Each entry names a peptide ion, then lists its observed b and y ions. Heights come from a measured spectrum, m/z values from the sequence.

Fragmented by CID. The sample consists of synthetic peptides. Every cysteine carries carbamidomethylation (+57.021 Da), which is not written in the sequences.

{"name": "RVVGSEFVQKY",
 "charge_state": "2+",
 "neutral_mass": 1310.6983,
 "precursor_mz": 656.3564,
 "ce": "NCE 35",
 "mzs": [250.153,256.177,310.176,314.674,342.689,355.245,388.208,407.211,412.267,437.743,438.235,450.727,479.237,499.299,528.772,537.303,565.819,578.306,628.341,684.372,775.410,813.414,874.478,900.446,957.468,1002.537,1056.536,1130.632,1155.604],
 "intensities": [1,12,169,1,1,23,41,2,14,94,94,2,2,31,3,31,55,1,373,56,328,8,698,5,18,999,9,39,11],
 "assignment": ["b5 2+","b2","y2","b6 2+","y5 2+","b3","b7 2+","y6 2+","b4","b8 2+","y3","y7 2+","y8 2+","b5","y9 2+","y4","b10 2+","y10 2+","b6","y5","b7","y6","b8","y7","y8","b9","y9","b10","y10"]}

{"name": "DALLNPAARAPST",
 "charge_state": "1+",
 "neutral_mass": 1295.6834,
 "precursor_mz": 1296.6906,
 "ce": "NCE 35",
 "mzs": [375.187,413.239,527.282,531.289,602.326,624.335,673.363,695.372,766.409,770.416,884.458,922.510,993.548,997.543,1090.600,1110.627,1177.632,1181.664],
 "intensities": [1,2,3,7,6,3,2,3,11,55,22,145,61,14,3,25,52,999],
 "assignment": ["y4","b4","b5","y5","y6","b6","y7","b7","b8","y8","y9","b9","b10","y10","b11","y11","b12","y12"]}

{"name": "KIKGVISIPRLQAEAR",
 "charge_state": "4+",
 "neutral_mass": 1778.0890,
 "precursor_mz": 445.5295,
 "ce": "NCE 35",
 "mzs": [143.106,175.119,176.129,188.103,214.155,223.622,242.186,246.156,263.689,280.529,287.651,312.880,314.182,320.231,344.193,351.877,363.747,364.913,370.281,375.199,380.888,418.582,420.289,422.243,427.303,451.605,470.770,511.987,513.311,526.371,527.312,535.666,546.866,551.005,570.828,574.294,603.408,627.370,639.455,667.438,676.904,687.378,702.956,705.415,726.487,767.477,769.462,802.996,839.571],
 "intensities": [1,2,1,1,1,1,7,45,6,1,1,2,49,76,1,9,14,3,11,5,4,26,48,5,4,1,999,19,8,36,98,1,1,69,581,2,1,45,32,3,1,2,5,13,33,1,1,1,5],
 "assignment": ["b4 3+","y1","b5 3+","y3 2+","b4 2+","y4 2+","b2","y2","b5 2+","b8 3+","y5 2+","b9 3+","y8 3+","b6 2+","y6 2+","y9 3+","b7 2+","b10 3+","b3","y3","y10 3+","y11 3+","b8 2+","y7 2+","b4","y12 3+","y8 2+","b14 3+","y14 3+","b5","y9 2+","b15 3+","b10 2+","y15 3+","y10 2+","y5","b11 2+","y11 2+","b6","b12 2+","y12 2+","y6","b13 2+","y13 2+","b7","b14 2+","y14 2+","b15 2+","b8"]}

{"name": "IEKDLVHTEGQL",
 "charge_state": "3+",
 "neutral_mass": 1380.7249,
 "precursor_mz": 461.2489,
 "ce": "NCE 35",
 "mzs": [132.102,186.118,243.134,243.632,260.160,300.174,317.182,342.669,349.708,371.229,392.203,418.237,446.225,448.745,468.761,486.256,547.272,599.340,625.822,634.828,684.331,698.408,783.400,835.467,896.484,936.515,1011.511,1065.557,1122.579,1139.605],
 "intensities": [25,5,91,91,3,65,3,1,17,2,1,376,20,3,9,8,2,6,999,8,4,7,1,2,1,1,1,1,3,1],
 "assignment": ["y1","b3 2+","b2","b4 2+","y2","b5 2+","y3","y6 2+","b6 2+","b3","y7 2+","b7 2+","y4","y8 2+","b8 2+","b4","y5","b5","b11 2+","y11 2+","y6","b6","y7","b7","y8","b8","y9","b9","b10","y10"]}

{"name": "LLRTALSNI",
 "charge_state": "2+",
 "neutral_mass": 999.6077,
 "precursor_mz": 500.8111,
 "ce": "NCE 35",
 "mzs": [227.175,246.145,278.184,333.177,334.726,378.242,383.277,435.264,444.269,446.261,484.324,517.298,555.361,618.346,668.445,755.477,774.447,869.520,887.531],
 "intensities": [46,148,1,290,18,9,184,999,45,113,28,9,184,121,707,340,157,280,35],
 "assignment": ["b2","y2","b5 2+","y3","b6 2+","b7 2+","b3","b8 2+","y8 2+","y4","b4","y5","b5","y6","b6","b7","y7","b8","y8"]}

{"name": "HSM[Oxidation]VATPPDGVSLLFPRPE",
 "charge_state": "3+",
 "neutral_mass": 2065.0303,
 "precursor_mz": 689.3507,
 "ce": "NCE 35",
 "mzs": [201.111,225.098,236.105,245.113,322.147,323.171,372.134,379.713,401.214,419.200,436.255,471.202,476.713,479.771,498.267,505.224,529.306,542.239,554.758,557.816,598.274,615.330,643.287,645.336,654.816,711.358,712.383,740.340,758.420,762.906,784.893,798.425,833.419,837.392,847.959,871.504,911.469,921.477,952.419,958.536,1009.441,1057.604,1108.509,1114.625,1195.541,1229.652,1308.625,1326.705,1423.758],
 "intensities": [2,3,1,22,2,6,2,6,26,3,14,13,8,13,557,16,9,41,136,40,93,44,145,999,147,700,405,10,287,27,804,10,45,10,6,38,202,12,9,61,32,2,26,3,8,1,9,1,2],
 "assignment": ["y3 2+","b2","b4 2+","y2","b6 2+","y5 2+","b3","y6 2+","y3","b8 2+","y7 2+","b4","b9 2+","y8 2+","y4","b10 2+","y9 2+","b5","b11 2+","y10 2+","b12 2+","y11 2+","b6","y5","b13 2+","b14 2+","y13 2+","b7","y6","y14 2+","b15 2+","y15 2+","b16 2+","b8","y16 2+","y7","b17 2+","y17 2+","b9","y8","b10","y9","b11","y10","b12","y11","b13","y12","y13"]}

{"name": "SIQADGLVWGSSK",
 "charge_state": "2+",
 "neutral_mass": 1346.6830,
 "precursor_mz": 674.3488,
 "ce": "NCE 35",
 "mzs": [201.123,234.145,321.177,329.182,332.177,378.198,400.219,417.229,474.743,510.261,515.246,564.278,572.267,574.291,630.833,663.346,685.352,776.430,784.420,833.452,948.479,970.499,1019.516,1027.521,1114.553,1147.574,1201.585],
 "intensities": [31,32,96,128,1,274,78,3,6,1,138,618,29,999,16,307,67,69,288,282,280,189,380,105,55,177,17],
 "assignment": ["b2","y2","y3","b3","y6 2+","y4","b4","y8 2+","y9 2+","y10 2+","b5","y5","b6","y11 2+","y12 2+","y6","b7","y7","b8","y8","y9","b9","y10","b10","b11","y11","b12"]}

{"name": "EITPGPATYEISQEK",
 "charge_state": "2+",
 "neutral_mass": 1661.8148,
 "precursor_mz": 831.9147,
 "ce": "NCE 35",
 "mzs": [243.134,276.155,344.182,404.214,441.234,448.722,491.246,498.256,499.245,583.290,595.309,604.330,660.328,666.346,710.851,733.373,767.393,896.436,930.457,997.484,1059.499,1068.521,1165.573,1172.583,1222.595,1259.615,1319.648,1387.674,1420.695,1516.717,1533.780],
 "intensities": [2,9,17,11,5,1,41,12,5,23,8,35,999,43,364,29,131,38,11,30,9,5,36,15,16,5,143,6,10,13,23],
 "assignment": ["b2","y2","b3","y3","b4","y7 2+","y4","b5","y8 2+","y10 2+","b6","y5","y12 2+","b7","y13 2+","y6","b8","y7","b9","y8","b10","y9","y10","b11","y11","b12","y12","b13","y13","b14","y14"]}

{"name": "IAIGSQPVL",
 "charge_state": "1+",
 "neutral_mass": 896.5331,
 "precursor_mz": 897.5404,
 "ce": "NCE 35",
 "mzs": [298.213,328.223,355.234,442.266,456.282,543.314,570.325,600.335,667.377,713.419,766.446,784.456],
 "intensities": [12,134,20,22,58,21,999,89,44,575,519,29],
 "assignment": ["b3","y3","b4","b5","y4","y5","b6","y6","b7","y7","b8","y8"]}